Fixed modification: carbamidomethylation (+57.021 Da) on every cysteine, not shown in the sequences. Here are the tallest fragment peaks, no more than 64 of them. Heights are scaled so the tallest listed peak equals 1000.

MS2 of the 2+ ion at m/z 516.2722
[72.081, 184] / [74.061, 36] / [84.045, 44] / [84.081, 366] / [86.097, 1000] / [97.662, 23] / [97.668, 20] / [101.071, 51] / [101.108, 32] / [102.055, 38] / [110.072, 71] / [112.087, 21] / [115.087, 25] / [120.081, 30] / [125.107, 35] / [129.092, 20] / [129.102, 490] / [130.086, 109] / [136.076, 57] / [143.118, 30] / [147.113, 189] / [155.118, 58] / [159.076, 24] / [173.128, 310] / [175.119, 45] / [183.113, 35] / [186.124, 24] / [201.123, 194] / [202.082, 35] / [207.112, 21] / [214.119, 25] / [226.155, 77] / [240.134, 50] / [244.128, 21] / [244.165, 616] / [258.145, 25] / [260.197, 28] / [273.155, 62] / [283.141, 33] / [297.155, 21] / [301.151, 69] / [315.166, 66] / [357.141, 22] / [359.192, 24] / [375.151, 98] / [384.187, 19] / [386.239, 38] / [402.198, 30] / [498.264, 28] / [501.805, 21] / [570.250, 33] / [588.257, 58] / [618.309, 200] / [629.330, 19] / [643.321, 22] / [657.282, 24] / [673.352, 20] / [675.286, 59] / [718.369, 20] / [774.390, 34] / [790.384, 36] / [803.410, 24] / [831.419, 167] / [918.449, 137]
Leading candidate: LSGGVTGTDPK (confidence 0.99)
PTMs: none | Theoretical neutral mass: 1030.5295 Da | Share of listed intensity explained: 79% | Observed mass: 1030.530 Da | Order taken from the database: T6-T8
Peak identities: 72.081: immonium V, 74.061: immonium T, 84.081: immonium K-NH3, 86.097: immonium L/I, 101.108: immonium K, 129.102: y1-H2O, 130.086: y1-NH3, 147.113: y1, 159.076: internal TG, 173.128: a2, 183.113: b2-H2O, 201.123: b2, 202.082: internal SGG, 214.119: internal GGV, 226.155: y2-H2O, 240.134: b3-H2O, 244.165: y2, 258.145: b3, 297.155: b4-H2O, 301.151: internal SGGV, 315.166: b4, 359.192: y3, 375.151: internal TGTD, 618.309: y6, 673.352: b8, 831.419: y9, 918.449: y10

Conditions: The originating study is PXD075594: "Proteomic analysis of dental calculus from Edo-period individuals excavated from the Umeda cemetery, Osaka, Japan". Enzyme: trypsin. The peptide ions were fragmented by HCD; the mass spectrometer was Q Exactive Plus.